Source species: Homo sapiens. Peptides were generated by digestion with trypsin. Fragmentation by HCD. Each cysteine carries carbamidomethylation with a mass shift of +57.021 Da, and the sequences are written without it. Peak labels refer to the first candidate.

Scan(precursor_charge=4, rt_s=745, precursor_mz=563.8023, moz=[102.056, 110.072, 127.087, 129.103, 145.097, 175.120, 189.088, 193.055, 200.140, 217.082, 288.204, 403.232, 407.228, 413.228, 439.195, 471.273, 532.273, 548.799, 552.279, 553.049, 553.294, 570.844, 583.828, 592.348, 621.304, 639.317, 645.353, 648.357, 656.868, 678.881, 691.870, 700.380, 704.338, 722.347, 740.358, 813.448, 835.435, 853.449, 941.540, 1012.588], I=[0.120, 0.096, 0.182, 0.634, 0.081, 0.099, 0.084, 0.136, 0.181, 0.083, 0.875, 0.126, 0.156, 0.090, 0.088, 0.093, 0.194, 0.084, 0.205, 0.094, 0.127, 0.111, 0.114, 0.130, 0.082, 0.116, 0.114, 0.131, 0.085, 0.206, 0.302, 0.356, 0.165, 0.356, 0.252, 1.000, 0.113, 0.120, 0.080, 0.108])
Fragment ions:
  813.448 y(7)
  288.204 y(2)
  700.380 y(12)^2
  722.347 b(7)-18
  691.870 y(12)-17^2
  740.358 b(7)
  552.279 b(5)
  532.273 y(4)
  200.140 internal AK
  407.228 y(7)^2
  648.357 y(11)-17^2
  592.348 y(10)^2
  403.232 y(3)
  102.056 E immonium
  853.449 b(8)
  639.317 b(6)
  583.828 y(10)-17^2
  645.353 y(5)
  835.435 b(8)-18
  1012.588 y(9)
  175.120 y(1)
  110.072 H immonium
  471.273 y(8)^2
  439.195 b(4)
  656.868 y(11)^2
  189.088 internal ST
  217.082 internal SE
  621.304 b(6)-18
  145.097 a(2)
  941.540 y(8)
Assignment: ATEHLSTLSEK[+43.0058]AKPALEDLR
Probability correct: 0.99
PTMs: carbamylation on K11
Formula: C96H162N28O34
Theoretical neutral mass: 2251.1808 Da
Mass error: -0.3 ppm
Matched intensity: 76%
Protein: Apolipoprotein A-I (APOA1, P02647)
Location: 220-239
Residues the ladder does not order: A1-H4, P14-A15